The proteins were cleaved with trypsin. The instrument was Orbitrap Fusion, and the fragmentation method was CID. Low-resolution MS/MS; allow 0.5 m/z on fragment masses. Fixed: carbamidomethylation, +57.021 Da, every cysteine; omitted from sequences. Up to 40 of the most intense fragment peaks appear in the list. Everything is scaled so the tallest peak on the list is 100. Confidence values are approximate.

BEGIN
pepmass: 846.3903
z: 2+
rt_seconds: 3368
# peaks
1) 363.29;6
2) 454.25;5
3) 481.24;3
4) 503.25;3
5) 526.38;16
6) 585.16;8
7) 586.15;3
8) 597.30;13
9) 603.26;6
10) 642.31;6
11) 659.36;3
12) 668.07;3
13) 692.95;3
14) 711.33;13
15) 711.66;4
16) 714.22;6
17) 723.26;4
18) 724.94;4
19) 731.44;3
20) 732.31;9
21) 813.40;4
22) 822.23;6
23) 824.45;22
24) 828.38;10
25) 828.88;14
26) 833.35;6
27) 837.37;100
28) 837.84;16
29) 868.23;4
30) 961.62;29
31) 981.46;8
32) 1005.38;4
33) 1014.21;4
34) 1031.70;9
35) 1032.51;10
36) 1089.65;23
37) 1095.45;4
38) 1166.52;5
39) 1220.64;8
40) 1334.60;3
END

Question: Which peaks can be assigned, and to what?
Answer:
y3 363.29
y4 526.38
y5 597.30
y6 711.33
y7 824.45
y8 961.62
y8^2 481.24
y9 1032.51
y10 1089.65
y11 1220.64
y12 1334.60
y12^2 668.07
y13^2 732.31
b5 603.26
b7 731.44
b8 868.23
b9 981.46
b10 1095.45
b11 1166.52
b4-H2O 454.25
b5-H2O 585.16
b6-H2O 642.31
b7-NH3 714.22
parent-H2O^2 837.37

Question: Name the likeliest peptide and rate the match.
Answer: {"EVENMGAHLNAYTSR": "99%"}